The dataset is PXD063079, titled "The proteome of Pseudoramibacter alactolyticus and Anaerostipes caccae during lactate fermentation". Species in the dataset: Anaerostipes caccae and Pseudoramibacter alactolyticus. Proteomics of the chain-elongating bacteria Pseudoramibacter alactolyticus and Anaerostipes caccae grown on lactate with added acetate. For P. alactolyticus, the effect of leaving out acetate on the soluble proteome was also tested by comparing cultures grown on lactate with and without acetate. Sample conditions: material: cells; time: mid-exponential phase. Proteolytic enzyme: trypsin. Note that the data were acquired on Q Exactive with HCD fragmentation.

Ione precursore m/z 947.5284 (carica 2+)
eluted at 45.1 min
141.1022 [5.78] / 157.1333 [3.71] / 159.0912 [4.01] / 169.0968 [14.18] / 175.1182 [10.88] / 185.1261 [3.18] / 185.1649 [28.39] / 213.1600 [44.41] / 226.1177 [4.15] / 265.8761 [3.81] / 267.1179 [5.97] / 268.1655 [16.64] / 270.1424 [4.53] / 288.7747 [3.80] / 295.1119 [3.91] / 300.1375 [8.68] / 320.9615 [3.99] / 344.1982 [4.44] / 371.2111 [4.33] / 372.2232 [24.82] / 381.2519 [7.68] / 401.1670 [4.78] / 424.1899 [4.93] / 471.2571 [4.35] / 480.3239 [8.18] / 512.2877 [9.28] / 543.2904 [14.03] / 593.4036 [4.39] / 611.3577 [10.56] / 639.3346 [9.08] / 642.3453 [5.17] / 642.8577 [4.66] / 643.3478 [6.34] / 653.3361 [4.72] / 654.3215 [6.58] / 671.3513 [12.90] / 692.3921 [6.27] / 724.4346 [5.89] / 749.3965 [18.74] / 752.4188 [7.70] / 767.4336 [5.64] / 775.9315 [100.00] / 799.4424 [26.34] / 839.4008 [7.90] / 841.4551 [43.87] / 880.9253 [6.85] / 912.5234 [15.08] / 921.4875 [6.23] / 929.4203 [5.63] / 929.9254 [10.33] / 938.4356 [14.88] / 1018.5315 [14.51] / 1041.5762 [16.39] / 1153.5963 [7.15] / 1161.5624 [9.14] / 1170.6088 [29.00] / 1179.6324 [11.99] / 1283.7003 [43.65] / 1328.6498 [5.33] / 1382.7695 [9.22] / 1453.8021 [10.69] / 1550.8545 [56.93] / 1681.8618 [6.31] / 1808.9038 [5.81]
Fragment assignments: 372.22 -> y4 | 543.29 -> y6 | 671.35 -> y7 | 799.44 -> y8 | 912.52 -> y9 | 1041.58 -> y10 | 1170.61 -> y11 | 1283.70 -> y12 | 642.35 -> y12²⁺ | 1382.77 -> y13 | 1453.80 -> y14 | 1550.85 -> y15 | 775.93 -> y15²⁺ | 1681.86 -> y16 | 841.46 -> y16²⁺ | 213.16 -> b2 | 344.20 -> b3 | 512.29 -> b5 | 611.36 -> b6 | 724.43 -> b7 | 654.32 -> y7-NH3 | 1153.60 -> y11-NH3 | 185.16 -> a2 | 141.10 -> PA-CO internal | 169.10 -> PA internal | 226.12 -> PGA internal | 268.17 -> PAV internal | 300.14 -> MPA internal | 381.25 -> PAVL internal | 639.33 -> PAVLEE internal
Hits:
1. VIMPAVLEEIKQGNPGAK [99%]
Formula: C84H144N22O25S
Calculated monoisotopic mass: 1893.0394 Da
Mass error: +1.5 ppm
Matched intensity: 72%
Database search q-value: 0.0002
Source protein: Uncharacterized protein (ANACAC_01344, B0MCQ2)
Protein positions: 81-98
Order not fixed by the main ion series: V1-I2, G13-N14, P15-K18